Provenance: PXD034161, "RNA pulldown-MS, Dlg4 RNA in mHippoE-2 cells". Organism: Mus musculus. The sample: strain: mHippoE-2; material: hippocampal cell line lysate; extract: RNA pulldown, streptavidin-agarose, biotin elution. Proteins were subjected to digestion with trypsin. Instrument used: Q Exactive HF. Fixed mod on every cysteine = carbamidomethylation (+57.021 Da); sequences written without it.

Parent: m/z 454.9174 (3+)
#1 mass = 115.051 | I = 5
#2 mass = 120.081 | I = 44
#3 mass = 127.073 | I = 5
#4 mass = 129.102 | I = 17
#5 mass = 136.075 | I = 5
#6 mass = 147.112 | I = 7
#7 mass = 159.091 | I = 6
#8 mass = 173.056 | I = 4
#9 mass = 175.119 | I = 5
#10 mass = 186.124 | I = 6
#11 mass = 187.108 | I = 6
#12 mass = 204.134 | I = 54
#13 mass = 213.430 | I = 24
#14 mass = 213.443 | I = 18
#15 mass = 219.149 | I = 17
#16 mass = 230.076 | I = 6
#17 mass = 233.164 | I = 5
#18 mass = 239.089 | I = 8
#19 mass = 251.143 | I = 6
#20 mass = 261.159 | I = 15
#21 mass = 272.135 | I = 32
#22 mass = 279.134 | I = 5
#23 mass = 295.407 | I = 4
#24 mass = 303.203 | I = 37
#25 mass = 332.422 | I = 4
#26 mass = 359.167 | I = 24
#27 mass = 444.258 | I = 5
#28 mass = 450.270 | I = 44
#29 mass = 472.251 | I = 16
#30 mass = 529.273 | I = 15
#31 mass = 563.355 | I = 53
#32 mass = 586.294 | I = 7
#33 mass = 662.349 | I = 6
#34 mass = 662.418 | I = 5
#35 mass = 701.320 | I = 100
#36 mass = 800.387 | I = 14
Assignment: RN[Deamidated]SLGGDVLFVGK
Assignment confidence: 0.99
Other contenders: none in contention
Modifications: deamidation on N2
Formula: C60H99N17O19
Theoretical neutral mass: 1361.7303 Da
Matched intensity: 82%
Protein match: 5'-3' exoribonuclease 2 (Xrn2, Q9DBR1)
Location: 676-688
Organism: Mus musculus
Stretches of unproven order: R1-N2
What each peak is: 147.112 y1; 204.134 y2; 303.203 y3; 450.270 y4; 563.355 y5; 662.418 y6; 272.135 b2; 359.167 b3; 472.251 b4; 529.273 b5; 586.294 b6; 701.320 b7; 800.387 b8; 129.102 y1-18; 186.124 y2-18; 187.108 y2-17; 444.258 a4; 115.051 internal GG; 173.056 internal GD; 230.076 internal GGD; 233.164 internal LF-28; 261.159 internal LF; 120.081 imm(F)